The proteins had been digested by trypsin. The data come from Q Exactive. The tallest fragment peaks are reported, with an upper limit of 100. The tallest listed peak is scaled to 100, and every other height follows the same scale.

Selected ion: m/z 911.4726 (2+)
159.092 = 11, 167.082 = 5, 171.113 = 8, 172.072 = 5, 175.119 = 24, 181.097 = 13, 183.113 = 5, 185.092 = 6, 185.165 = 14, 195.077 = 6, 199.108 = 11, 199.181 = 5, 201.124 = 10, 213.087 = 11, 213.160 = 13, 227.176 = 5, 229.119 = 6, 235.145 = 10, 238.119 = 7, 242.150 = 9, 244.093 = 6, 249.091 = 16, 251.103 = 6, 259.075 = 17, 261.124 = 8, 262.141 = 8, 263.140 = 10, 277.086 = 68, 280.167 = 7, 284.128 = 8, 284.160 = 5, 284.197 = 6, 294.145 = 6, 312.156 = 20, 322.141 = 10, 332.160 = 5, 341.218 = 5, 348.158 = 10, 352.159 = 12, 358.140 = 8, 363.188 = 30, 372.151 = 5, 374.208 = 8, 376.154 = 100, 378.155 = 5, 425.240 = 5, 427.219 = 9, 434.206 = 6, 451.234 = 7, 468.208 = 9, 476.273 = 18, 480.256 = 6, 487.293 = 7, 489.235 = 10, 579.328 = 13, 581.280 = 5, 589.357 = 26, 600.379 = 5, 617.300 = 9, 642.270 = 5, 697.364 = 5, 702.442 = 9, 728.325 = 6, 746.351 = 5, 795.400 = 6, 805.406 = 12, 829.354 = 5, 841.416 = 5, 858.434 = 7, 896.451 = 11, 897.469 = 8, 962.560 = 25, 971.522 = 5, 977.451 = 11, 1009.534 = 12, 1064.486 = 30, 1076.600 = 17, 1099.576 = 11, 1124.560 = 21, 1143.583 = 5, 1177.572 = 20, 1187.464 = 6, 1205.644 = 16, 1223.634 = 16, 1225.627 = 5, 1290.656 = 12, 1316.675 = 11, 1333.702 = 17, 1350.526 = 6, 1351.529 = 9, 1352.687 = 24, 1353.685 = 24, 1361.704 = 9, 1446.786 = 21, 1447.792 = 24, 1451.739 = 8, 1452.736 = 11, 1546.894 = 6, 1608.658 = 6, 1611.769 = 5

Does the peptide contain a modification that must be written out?
Yes - oxidation on M1.

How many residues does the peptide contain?
It contains 15 residues.

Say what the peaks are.
b2-CH4SO 213.09 | a2 249.09 | b2-H2O 259.08 | y2 262.14 | b2 277.09 | b3-CH4SO 312.16 | internal VLQ 341.22 | a3 348.16 | b3-H2O 358.14 | y3 363.19 | internal QEN 372.15 | internal PYI 374.21 | b3 376.15 | b4-CH4SO 425.24 | y4 476.27 | internal PYIL 487.29 | b4 489.24 | y5 589.36 | internal PYILI 600.38 | b5 617.30 | y6 702.44 | b6-H2O 728.33 | y8 962.56 | y9 1076.60 | y10 1205.64 | y11-NH3 1316.68 | y11 1333.70 | y12 1446.79 | y12 13C 1447.79

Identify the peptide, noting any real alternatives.
M[Oxidation]EVLQENPYILITDK, probability 99%

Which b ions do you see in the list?
b2, b3, b4 and b5.

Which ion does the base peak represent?
mz=376.154; ion=b3; description=the first 3 residues (MEV), charge 1+

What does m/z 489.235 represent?
The peak at m/z 489.235 belongs to b4, i.e. the first 4 residues (MEVL), charge 1+.

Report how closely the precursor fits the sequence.
The error is +4.2 ppm, given a calculated m/z of 911.4688.